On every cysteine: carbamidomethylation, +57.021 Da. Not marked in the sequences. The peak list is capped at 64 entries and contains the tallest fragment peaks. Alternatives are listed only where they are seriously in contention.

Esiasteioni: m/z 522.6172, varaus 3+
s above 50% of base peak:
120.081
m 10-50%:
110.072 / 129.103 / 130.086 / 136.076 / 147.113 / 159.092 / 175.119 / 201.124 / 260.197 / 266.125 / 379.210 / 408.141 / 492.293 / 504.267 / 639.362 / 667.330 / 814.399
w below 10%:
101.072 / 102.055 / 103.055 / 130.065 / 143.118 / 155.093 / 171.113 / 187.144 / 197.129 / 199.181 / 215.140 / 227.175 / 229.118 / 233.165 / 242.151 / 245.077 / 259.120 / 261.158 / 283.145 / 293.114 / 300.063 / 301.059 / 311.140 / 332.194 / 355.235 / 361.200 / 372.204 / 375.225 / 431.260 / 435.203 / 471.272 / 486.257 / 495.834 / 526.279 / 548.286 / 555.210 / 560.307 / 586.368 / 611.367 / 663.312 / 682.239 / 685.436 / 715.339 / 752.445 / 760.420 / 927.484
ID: HQILFLFYEDIK
Estimated probability: 99%
Also possible: none
Modified residues: none
Calculated mass: 1564.8290 Da
Intensity explained: 76%
Bonds covered: 10 of 11
Protein match: Sulfotransferase 1C2 (SULT1C2, O00338)
Protein positions: 187-198
Stretches of unproven order: H1-Q2
Matched peaks: 120.081 (imm(F)) | 639.362 (b5+) | 492.293 (b4+) | 814.399 (y6+) | 667.330 (y5+) | 136.076 (imm(Y)) | 266.125 (b2+) | 260.197 (y2+) | 379.210 (b3+) | 147.113 (y1+) | 408.141 (YED internal) | 129.103 (y1-H2O+) | 201.124 (DI-CO internal) | 110.072 (imm(H)) | 504.267 (y4+) | 130.086 (y1-NH3+) | 752.445 (b6+) | 611.367 (a5+) | 242.151 (QI internal) | 283.145 (FY-CO internal) | 555.210 (FYED internal) | 199.181 (IL-CO internal) | 229.118 (DI internal) | 102.055 (imm(E)) | 375.225 (y3+) | 361.200 (b3-H2O+) | 311.140 (FY internal) | 261.158 (LF internal) | 927.484 (y7+) | 227.175 (IL internal) | 233.165 (LF-CO internal) | 355.235 (QIL internal) | 486.257 (y4-H2O+) | 101.072 (imm(Q)) | 245.077 (ED internal) | 293.114 (YE internal)

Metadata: The sample originates from Homo sapiens. Sample details: material: kidney tissue; method: LC-MS/MS, Q Exactive HF. Proteolysis: trypsin. Precursors were fragmented using HCD.